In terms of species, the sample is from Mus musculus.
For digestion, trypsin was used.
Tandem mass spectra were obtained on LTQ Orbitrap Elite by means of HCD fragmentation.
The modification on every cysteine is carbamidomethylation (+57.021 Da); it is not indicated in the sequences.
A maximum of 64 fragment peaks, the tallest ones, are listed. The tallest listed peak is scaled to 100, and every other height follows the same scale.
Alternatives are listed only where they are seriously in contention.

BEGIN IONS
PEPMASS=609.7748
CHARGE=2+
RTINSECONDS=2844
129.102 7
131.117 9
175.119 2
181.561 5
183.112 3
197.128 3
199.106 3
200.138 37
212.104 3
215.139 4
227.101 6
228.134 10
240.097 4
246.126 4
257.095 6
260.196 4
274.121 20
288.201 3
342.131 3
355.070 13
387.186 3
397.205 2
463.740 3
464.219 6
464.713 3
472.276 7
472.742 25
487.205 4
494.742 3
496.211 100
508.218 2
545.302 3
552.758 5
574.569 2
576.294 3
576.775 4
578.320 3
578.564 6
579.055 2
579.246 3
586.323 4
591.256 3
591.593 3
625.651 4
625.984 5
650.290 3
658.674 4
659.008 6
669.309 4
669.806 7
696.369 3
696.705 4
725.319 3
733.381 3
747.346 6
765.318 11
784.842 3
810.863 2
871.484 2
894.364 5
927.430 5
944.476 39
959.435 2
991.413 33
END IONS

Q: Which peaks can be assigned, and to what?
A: y9++ at 496.211, a2 at 200.138, y9 at 991.413, y7 at 765.318, b2 at 228.134, int(PE) at 227.101, y8 at 894.364, y10++ at 552.758, y9-H2O++ at 487.205, int(PE-CO) at 199.106, int(PED) at 342.131, y6 at 650.290, y4 at 508.218, y1 at 175.119

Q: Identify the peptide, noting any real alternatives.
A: NIPEDAADM(+15.99)AR
Estimated confidence: firm

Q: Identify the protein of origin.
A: Bifunctional purine biosynthesis protein ATIC (Atic, Q9CWJ9), residues 80 to 90.

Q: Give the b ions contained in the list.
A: b2.

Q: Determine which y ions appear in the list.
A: y1, y4, y6, y7, y8, y9 and y10.

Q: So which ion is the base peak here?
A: The signal at m/z 496.211 is annotated y9++: the last 9 residues (PEDAADMAR), charge 2+.